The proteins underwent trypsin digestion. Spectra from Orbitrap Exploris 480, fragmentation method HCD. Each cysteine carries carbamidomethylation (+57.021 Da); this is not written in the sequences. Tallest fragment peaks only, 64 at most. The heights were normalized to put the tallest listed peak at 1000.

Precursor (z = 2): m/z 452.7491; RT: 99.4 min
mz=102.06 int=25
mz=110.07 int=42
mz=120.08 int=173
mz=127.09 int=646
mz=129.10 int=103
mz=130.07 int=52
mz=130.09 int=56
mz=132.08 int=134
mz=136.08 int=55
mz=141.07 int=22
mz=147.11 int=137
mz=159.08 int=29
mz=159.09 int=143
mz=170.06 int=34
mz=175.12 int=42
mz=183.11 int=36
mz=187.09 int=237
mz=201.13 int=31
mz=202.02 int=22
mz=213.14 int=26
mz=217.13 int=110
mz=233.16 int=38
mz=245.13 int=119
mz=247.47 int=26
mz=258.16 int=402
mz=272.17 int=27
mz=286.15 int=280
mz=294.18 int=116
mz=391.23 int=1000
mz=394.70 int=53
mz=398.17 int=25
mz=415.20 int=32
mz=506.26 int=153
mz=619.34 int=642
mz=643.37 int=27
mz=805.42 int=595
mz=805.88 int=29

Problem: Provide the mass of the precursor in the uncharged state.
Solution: In daltons, 903.484, from (m/z − 1.00728) × 2.

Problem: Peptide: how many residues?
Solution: It has 7 residues.

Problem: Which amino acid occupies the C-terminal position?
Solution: Lysine, written K.

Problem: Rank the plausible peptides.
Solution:
- VWLDPFK [99%]

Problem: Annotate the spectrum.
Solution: 120.08 (immonium F), 129.10 (y1-H2O), 130.09 (y1-NH3), 147.11 (y1), 159.09 (immonium W), 217.13 (int. PF-CO), 245.13 (int. PF), 258.16 (a2), 286.15 (b2), 294.18 (y2), 391.23 (y3), 394.70 (y6-NH3++), 415.20 (int. WLD), 506.26 (y4), 619.34 (y5), 805.42 (y6)

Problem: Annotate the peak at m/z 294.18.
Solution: m/z 294.18 is due to y2, that is, the last 2 residues (FK), charge 1+.

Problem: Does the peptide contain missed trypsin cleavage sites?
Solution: No, none.

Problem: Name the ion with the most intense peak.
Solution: The peak at m/z 391.23 is the ion y3, which here means the last 3 residues (PFK), charge 1+.

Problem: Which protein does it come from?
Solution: Efflux pump membrane transporter (rmeB, Q1MCG6, Rhizobium johnstonii), residues 185 to 191 (other genes whose proteins hold it: 16).